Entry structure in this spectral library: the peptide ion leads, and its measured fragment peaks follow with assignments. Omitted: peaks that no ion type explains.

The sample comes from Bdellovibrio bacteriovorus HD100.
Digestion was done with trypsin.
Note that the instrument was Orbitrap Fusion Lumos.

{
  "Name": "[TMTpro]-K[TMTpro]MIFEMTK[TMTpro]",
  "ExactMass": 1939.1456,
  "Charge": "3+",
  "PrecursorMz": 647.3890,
  "peak_list": [[305.21, 46.4, "whole tag"], [369.26, 34.7, "b1++"], [434.78, 52.9, "b2++"], [451.32, 100.0, "y1"], [491.32, 43.3, "b3++"], [552.37, 52.0, "y2"], [564.86, 15.3, "b4++"], [629.38, 46.6, "b5++"], [683.41, 33.4, "y3"], [737.51, 15.2, "b1"], [812.45, 21.8, "y4"], [959.52, 42.4, "y5"], [1072.60, 15.5, "y6"], [1185.62, 8.6, "y7-H2O"], [1203.64, 14.0, "y7"], [1204.64, 20.8, "y7 isotope"]]
}
Conf.: almost certain